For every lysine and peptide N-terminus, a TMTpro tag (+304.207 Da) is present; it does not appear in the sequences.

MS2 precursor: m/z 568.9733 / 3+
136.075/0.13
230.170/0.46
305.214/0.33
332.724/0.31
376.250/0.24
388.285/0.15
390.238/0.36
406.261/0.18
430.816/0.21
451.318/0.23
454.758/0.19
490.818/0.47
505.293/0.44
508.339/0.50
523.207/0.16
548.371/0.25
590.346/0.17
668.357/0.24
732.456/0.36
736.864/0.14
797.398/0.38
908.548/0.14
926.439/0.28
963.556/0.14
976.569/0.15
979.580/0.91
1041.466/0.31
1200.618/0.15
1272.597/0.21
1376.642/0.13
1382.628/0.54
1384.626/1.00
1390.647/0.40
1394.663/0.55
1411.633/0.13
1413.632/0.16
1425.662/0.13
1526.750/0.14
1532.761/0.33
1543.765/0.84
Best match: AEYEEDRGK - secure
Modifications: only the fixed ones | Formula: C61[13C]14H119N15[15N]4O25 | Calculated monoisotopic mass: 1703.8976 Da | Precursor mass error: +0.3 ppm | Intensity explained: 33% | Cleavages seen: 8 of 8 | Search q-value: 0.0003 | Protein match: Nebulin (Neb, A0A571BF58) | Observed mass: 1703.898 Da
Fragment ions: 451.318 y1+, 508.339 y2+, 332.724 y3++, 390.238 y4++, 454.758 y5++, 1200.618 y7+, 376.250 b1+, 505.293 b2+, 668.357 b3+, 797.398 b4+, 926.439 b5+, 1041.466 b6+, 136.075 imm Y, 305.214 cleaved tag

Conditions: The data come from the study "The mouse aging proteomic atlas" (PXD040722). The sample was prepared from Mus musculus. Conditions of this sample: strain: C57BL/6J; genotype: wild type; mixed in run: ages 6, 15, 24 and 30 months. Proteolysis was carried out with trypsin. The measurements were made on Orbitrap Fusion Lumos.